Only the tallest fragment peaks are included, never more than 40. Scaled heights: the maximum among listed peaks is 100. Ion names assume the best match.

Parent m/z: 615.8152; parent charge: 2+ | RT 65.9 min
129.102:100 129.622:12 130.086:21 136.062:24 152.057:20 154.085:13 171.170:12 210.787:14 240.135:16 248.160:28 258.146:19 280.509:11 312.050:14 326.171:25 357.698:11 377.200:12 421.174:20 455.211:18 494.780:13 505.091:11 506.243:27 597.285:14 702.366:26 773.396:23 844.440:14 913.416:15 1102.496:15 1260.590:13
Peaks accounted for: 248.16: y2, 377.20: y3, 506.24: y4, 702.37: y6, 773.40: y7, 844.44: y8, 258.15: b2, 129.10: y1-H2O, 130.09: y1-NH3, 240.14: b2-H2O, 326.17: int(PVE), 455.21: int(PVEE)
Assignment: KEEAAPVEETK - confident, 99%
Elemental formula: C52H87N13O21
Error: +1.5 ppm
Neutral mass: 1229.616 Da

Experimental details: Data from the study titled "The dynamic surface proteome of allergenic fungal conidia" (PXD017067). Live conidia washed in ammonium bicarbonate, shaved with trypsin for 5 min, filtered and dried; secreted proteins purified by C4 SPE and digested. Nano-RSLC C18 reversed-phase, Q Exactive Plus/HF, positive mode, Top10 DDA with HCD. Sample details: strain: CEA10; material: resting conidia. The proteins underwent trypsin digestion.